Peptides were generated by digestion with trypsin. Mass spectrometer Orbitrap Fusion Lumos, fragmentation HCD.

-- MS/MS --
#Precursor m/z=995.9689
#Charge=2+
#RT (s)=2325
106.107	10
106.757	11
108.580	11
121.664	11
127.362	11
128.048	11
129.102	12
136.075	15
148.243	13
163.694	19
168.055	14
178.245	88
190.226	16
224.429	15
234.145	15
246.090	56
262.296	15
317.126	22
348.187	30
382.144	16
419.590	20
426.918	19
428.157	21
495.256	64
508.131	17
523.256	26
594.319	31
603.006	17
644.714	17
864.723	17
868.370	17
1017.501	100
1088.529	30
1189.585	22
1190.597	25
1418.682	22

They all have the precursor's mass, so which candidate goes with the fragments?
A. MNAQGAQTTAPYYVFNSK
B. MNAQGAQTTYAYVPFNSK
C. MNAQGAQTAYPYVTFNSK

Answer: A
The matched b and y ions number 10 for A, 8 for B and 7 for C.

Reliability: 99%
Annotation:
ion	m/z
y1-H2O	129.102
imm(Y)	136.075
y2	234.145
b2	246.090
b3	317.126
y3	348.187
b4-NH3	428.157
y4	495.256
int(PYYV)	523.256
y5	594.319
y8	1017.501
y9	1088.529
y10	1189.585
y10 isotope	1190.597
y12	1418.682